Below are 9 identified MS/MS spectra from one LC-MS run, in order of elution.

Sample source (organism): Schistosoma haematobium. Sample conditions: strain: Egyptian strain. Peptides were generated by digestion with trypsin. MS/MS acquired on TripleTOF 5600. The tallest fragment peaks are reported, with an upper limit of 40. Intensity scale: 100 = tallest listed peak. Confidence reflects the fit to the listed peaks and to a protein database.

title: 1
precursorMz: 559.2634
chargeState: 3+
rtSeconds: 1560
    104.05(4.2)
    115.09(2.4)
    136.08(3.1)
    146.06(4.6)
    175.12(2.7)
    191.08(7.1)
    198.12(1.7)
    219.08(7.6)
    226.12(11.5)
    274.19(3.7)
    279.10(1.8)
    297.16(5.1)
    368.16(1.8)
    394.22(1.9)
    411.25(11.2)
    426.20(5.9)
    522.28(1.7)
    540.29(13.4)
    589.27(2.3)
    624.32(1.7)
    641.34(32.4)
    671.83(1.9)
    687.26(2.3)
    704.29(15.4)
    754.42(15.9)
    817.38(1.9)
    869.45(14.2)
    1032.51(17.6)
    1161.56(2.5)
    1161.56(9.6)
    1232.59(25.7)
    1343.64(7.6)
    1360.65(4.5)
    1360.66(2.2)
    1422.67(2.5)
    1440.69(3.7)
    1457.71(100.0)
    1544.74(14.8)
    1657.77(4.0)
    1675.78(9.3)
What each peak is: 175.12 -> y1 | 274.19 -> y2 | 411.25 -> y3 | 540.29 -> y4 | 641.34 -> y5 | 754.42 -> y6 | 869.45 -> y7 | 1032.51 -> y8 | 1161.56 -> y9 | 1232.59 -> y10 | 1360.65 -> y11 | 1457.71 -> y12 | 1544.74 -> y13 | 219.08 -> b2 | 394.22 -> y3-NH3 | 522.28 -> y4-H2O | 624.32 -> y5-NH3 | 1343.64 -> y11-NH3 | 671.83 -> y11-H2O++ | 1440.69 -> y12-NH3 | 191.08 -> a2 | 1675.78 -> parent | 198.12 -> internal PQ-CO | 226.12 -> internal PQ | 279.10 -> internal YD | 297.16 -> internal PQA | 368.16 -> internal TEH | 426.20 -> internal PQAE | 589.27 -> internal PQAEY | 704.29 -> internal PQAEYD | 104.05 -> immonium M | 136.08 -> immonium Y
Peptide call: MSPQAEYDITEHVR
Confidence: 99%
Modified residues: none
Molecular formula: C71H110N20O25S

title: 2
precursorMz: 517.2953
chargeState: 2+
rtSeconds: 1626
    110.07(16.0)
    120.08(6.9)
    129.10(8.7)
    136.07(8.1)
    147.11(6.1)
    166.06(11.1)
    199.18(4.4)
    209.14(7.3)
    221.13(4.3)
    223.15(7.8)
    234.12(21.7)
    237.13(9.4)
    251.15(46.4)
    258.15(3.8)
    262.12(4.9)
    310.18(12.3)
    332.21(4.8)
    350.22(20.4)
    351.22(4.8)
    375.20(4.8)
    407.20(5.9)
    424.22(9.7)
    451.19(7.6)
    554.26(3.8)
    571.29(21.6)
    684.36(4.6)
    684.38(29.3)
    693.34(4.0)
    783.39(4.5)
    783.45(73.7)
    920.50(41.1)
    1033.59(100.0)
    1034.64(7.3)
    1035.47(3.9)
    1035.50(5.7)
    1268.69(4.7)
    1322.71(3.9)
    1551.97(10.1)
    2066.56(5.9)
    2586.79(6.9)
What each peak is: 147.11 -> y1 | 310.18 -> y2 | 424.22 -> y3 | 571.29 -> y4 | 684.38 -> y5 | 783.45 -> y6 | 920.50 -> y7 | 251.15 -> b2 | 350.22 -> b3 | 407.20 -> y3-NH3 | 554.26 -> y4-NH3 | 332.21 -> b3-H2O | 223.15 -> a2 | 1033.59 -> parent | 110.07 -> immonium H | 120.08 -> immonium F | 136.07 -> immonium Y
Peptide call: IHVIFNYK
Confidence: 99%
Modified residues: none
Molecular formula: C51H76N12O11

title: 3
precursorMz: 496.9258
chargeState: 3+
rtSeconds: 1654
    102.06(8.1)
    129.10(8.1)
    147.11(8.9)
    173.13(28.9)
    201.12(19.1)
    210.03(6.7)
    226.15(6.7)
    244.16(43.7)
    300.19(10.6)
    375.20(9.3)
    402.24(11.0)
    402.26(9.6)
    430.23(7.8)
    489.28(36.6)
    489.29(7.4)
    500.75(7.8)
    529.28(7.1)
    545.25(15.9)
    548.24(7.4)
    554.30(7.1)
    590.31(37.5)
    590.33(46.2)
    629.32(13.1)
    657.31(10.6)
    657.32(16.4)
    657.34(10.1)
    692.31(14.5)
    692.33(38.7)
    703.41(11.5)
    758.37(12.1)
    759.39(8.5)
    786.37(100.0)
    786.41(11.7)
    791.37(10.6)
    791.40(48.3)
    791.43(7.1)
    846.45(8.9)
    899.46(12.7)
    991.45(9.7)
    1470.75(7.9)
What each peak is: 402.24 -> y3 | 489.28 -> y4 | 590.33 -> y5 | 703.41 -> y6 | 657.32 -> b5 | 786.37 -> b6 | 899.46 -> b7 | 500.75 -> b8++ | 102.06 -> a1 | 758.37 -> a6
Peptide call: ERLEEEITSLNR
Confidence: 90%
Modified residues: none
Molecular formula: C61H105N19O24

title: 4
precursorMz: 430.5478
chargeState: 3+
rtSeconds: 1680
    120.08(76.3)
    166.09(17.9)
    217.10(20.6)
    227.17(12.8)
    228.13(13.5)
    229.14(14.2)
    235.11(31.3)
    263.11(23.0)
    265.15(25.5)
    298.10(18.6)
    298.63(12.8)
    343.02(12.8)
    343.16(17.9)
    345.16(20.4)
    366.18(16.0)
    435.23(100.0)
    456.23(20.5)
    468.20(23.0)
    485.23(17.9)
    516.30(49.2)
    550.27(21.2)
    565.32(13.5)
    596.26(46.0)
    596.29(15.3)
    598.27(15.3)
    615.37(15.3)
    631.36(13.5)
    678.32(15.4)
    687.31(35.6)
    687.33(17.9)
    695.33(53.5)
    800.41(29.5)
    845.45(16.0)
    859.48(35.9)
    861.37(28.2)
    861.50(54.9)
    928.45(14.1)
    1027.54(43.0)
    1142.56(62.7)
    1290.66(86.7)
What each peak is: 435.23 -> y3 | 550.27 -> y4 | 687.33 -> y5 | 800.41 -> y6 | 928.45 -> y7 | 1027.54 -> y8 | 1142.56 -> y9 | 263.11 -> b2 | 235.11 -> a2 | 366.18 -> internal IHD
Peptide call: FDVQIHDPYR
Confidence: 99%
Modified residues: none
Molecular formula: C59H84N16O17

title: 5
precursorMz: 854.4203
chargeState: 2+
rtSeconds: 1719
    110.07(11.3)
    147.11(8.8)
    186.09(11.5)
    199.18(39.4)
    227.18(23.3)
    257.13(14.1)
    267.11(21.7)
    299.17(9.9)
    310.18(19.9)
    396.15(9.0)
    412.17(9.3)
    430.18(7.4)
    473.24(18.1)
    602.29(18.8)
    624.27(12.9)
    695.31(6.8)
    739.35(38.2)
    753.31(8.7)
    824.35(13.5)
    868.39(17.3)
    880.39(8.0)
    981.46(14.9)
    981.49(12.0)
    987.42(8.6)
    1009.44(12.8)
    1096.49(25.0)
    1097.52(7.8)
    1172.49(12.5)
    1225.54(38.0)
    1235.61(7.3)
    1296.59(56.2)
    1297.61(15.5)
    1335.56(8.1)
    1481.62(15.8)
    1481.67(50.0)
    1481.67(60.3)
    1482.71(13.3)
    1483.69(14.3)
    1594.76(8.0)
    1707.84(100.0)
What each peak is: 147.11 -> y1 | 310.18 -> y2 | 473.24 -> y3 | 602.29 -> y4 | 739.35 -> y5 | 868.39 -> y6 | 981.46 -> y7 | 1096.49 -> y8 | 1225.54 -> y9 | 1296.59 -> y10 | 1481.67 -> y12 | 1594.76 -> y13 | 227.18 -> b2 | 1235.61 -> b11 | 199.18 -> a2 | 1707.84 -> parent | 257.13 -> internal GQA | 267.11 -> internal EH | 299.17 -> internal IGQ | 396.15 -> internal EHE | 412.17 -> internal HEY-H2O | 430.18 -> internal HEY | 110.07 -> immonium H
Peptide call: LIGQAEDLEHEYYK
Confidence: 99%
Modified residues: none
Molecular formula: C77H114N18O26

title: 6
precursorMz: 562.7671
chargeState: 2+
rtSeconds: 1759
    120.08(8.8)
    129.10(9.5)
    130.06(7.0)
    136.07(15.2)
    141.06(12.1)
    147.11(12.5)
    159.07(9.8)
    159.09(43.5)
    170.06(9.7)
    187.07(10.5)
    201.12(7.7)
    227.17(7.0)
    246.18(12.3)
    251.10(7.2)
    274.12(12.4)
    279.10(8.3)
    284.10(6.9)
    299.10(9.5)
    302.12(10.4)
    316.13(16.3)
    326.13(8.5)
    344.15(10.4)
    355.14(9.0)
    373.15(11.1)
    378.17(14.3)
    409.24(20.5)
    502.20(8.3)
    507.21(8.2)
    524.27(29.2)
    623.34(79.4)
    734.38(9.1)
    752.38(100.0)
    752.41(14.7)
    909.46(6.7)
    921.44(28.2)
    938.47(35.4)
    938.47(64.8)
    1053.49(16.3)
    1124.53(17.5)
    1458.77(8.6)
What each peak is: 147.11 -> y1 | 246.18 -> y2 | 409.24 -> y3 | 524.27 -> y4 | 623.34 -> y5 | 752.38 -> y6 | 938.47 -> y7 | 1053.49 -> y8 | 187.07 -> b2 | 373.15 -> b3 | 502.20 -> b4 | 129.10 -> y1-H2O | 734.38 -> y6-H2O | 921.44 -> y7-NH3 | 355.14 -> b3-H2O | 159.07 -> a2 | 1124.53 -> parent | 251.10 -> internal DY-CO | 274.12 -> internal DW-CO | 279.10 -> internal DY | 302.12 -> internal DW | 316.13 -> internal WE | 326.13 -> internal EVD-H2O | 344.15 -> internal EVD | 378.17 -> internal VDY | 507.21 -> internal EVDY | 136.07 -> immonium Y | 159.09 -> immonium W
Peptide call: ADWEVDYVK
Confidence: 99%
Modified residues: none
Molecular formula: C52H73N11O17

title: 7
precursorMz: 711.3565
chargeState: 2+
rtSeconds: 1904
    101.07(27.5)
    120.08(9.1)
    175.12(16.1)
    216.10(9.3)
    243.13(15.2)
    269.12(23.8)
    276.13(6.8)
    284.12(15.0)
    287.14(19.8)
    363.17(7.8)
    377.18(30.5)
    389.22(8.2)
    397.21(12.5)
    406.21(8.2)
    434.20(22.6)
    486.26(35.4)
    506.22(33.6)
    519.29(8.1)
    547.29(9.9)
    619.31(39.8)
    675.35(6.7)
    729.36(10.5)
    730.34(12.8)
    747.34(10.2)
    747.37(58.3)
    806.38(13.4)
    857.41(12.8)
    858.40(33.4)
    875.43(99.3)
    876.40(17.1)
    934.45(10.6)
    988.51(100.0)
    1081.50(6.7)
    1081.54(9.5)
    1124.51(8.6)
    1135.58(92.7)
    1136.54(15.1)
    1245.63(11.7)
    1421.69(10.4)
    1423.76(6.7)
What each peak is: 175.12 -> y1 | 377.18 -> y3 | 506.22 -> y4 | 619.31 -> y5 | 747.37 -> y6 | 875.43 -> y7 | 988.51 -> y8 | 1135.58 -> y9 | 287.14 -> b3 | 434.20 -> b4 | 547.29 -> b5 | 675.35 -> b6 | 729.36 -> y6-H2O | 730.34 -> y6-NH3 | 857.41 -> y7-H2O | 858.40 -> y7-NH3 | 1245.63 -> y10-H2O | 269.12 -> b3-H2O | 406.21 -> a4 | 519.29 -> a5 | 216.10 -> internal SQ | 243.13 -> internal LE | 276.13 -> internal QF | 363.17 -> internal SQF | 389.22 -> internal QFL | 101.07 -> immonium Q | 120.08 -> immonium F
Peptide call: ASQFLQQLESDR
Confidence: 99%
Modified residues: none
Molecular formula: C60H96N18O22

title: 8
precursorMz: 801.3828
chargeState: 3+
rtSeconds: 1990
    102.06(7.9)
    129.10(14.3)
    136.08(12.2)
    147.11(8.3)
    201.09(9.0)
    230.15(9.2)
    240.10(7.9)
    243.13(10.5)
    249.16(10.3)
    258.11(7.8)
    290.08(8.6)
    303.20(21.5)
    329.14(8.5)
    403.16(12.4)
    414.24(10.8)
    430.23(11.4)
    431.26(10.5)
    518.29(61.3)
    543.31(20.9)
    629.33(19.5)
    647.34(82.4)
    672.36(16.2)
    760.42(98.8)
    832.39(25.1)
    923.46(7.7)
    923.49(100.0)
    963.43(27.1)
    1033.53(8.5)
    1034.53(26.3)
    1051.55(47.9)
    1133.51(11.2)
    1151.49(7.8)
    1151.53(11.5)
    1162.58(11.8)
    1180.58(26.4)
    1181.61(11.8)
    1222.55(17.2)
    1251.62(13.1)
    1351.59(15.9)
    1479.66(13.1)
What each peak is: 147.11 -> y1 | 303.20 -> y3 | 431.26 -> y4 | 518.29 -> y5 | 647.34 -> y6 | 760.42 -> y7 | 923.49 -> y8 | 1051.55 -> y9 | 1180.58 -> y10 | 1251.62 -> y11 | 230.15 -> b2 | 430.23 -> b4 | 543.31 -> b5 | 672.36 -> b6 | 832.39 -> b7 | 963.43 -> b8 | 1151.49 -> b10 | 1222.55 -> b11 | 1351.59 -> b12 | 1479.66 -> b13 | 129.10 -> y1-H2O | 414.24 -> y4-NH3 | 629.33 -> y6-H2O | 1033.53 -> y9-H2O | 1034.53 -> y9-NH3 | 1162.58 -> y10-H2O | 1133.51 -> b10-H2O | 201.09 -> internal AE | 240.10 -> internal EQ-H2O | 243.13 -> internal EI | 258.11 -> internal EQ | 290.08 -> internal EC[Carbamidomethyl] | 329.14 -> internal AEQ | 403.16 -> internal IEC[Carbamidomethyl] | 102.06 -> immonium E | 136.08 -> immonium Y
Peptide call: TKAEIEC[Carbamidomethyl]MSTAEQYLESQGVK
Confidence: 99%
Modified residues: carbamidomethylation on C7
Molecular formula: C100H164N26O38S2

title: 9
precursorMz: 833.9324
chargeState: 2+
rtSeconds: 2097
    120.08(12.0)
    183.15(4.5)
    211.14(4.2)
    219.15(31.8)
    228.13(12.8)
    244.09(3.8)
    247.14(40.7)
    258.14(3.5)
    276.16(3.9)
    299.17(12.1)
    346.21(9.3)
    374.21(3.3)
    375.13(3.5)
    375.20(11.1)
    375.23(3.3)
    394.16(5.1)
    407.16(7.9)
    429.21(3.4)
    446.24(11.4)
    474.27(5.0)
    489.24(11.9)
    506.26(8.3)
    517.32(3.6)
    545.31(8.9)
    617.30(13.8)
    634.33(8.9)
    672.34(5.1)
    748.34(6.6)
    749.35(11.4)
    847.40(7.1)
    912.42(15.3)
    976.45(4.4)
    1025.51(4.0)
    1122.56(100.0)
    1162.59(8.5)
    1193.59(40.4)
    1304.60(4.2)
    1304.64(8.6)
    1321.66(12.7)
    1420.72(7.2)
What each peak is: 276.16 -> y2 | 375.23 -> y3 | 506.26 -> y4 | 634.33 -> y5 | 749.35 -> y6 | 912.42 -> y7 | 1025.51 -> y8 | 1122.56 -> y9 | 1193.59 -> y10 | 1321.66 -> y11 | 1420.72 -> y12 | 247.14 -> b2 | 346.21 -> b3 | 474.27 -> b4 | 545.31 -> b5 | 258.14 -> y2-H2O | 489.24 -> y4-NH3 | 617.30 -> y5-NH3 | 219.15 -> a2 | 517.32 -> a5 | 183.15 -> internal PI-CO | 211.14 -> internal PI | 228.13 -> internal VQ | 244.09 -> internal DQ | 299.17 -> internal VQA | 374.21 -> internal PIY | 375.13 -> internal DQM | 375.20 -> internal FVQ | 407.16 -> internal YDQ | 446.24 -> internal FVQA | 748.34 -> internal PIYDQM | 120.08 -> immonium F
Peptide call: VFVQAPIYDQMVEK
Confidence: 99%
Modified residues: none
Molecular formula: C77H119N17O22S